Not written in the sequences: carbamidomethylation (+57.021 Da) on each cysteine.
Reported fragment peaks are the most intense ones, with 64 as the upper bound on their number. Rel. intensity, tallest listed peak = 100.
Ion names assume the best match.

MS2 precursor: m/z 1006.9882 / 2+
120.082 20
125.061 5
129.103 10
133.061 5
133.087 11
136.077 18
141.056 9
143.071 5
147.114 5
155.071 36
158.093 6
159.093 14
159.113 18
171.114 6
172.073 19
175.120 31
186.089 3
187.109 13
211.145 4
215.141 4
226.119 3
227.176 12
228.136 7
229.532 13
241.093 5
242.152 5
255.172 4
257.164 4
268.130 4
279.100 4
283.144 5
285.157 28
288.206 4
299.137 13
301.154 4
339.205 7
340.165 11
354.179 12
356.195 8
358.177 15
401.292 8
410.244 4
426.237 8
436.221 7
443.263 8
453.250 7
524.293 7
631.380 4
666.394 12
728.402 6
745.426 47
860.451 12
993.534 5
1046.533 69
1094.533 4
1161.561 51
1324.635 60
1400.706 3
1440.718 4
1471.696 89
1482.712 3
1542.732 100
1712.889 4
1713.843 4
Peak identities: y1 +R at 175.12, y2 +I at 288.21, y3 +L at 401.29, y5 +TE at 631.38, y6 +N at 745.43, y7 +D at 860.45, y8 +W at 1046.53, y9 +D at 1161.56, y10 +Y at 1324.64, y11 +F at 1471.70, y12 +A at 1542.73, b2 +SV at 187.11, b3 +N at 301.15, b4 +G at 358.18, y1-NH3 at 158.09, y6-NH3 at 728.40, b3-H2O at 283.14, b4-H2O at 340.17, b5-H2O at 453.25, a2 at 159.11, int. GL at 171.11, int. NG at 172.07, int. LI at 227.18, int. GLA at 242.15, int. YD at 279.10, int. NGL at 285.16, int. NGLA at 356.20, immonium F at 120.08, immonium Y at 136.08, immonium W at 159.09
Ranking:
#1 SVNGLAFYDWDNTELIR - confident, 99%
Modified residues: none
Monoisotopic mass: 2011.9640 Da
Mass error: -1.0 ppm
Explained intensity: 74%
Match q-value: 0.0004
From protein: Coatomer subunit beta' (COPB2, P35606)
Location: 443-459
Species: Homo sapiens
Neutral mass: 2011.962 Da
Residues whose order the peaks leave open: S1-V2, T13-E14

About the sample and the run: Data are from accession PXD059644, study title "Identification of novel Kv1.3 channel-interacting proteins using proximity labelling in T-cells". Source organism: Homo sapiens. Sample conditions: strain: Jurkat clone E6-1; material: cells; medium: RPMI-1640 with 10% FBS. The protease here was trypsin. Instrument = Q Exactive. Fragment m/z values are singly charged equivalents where a charge could be assigned, and as recorded otherwise.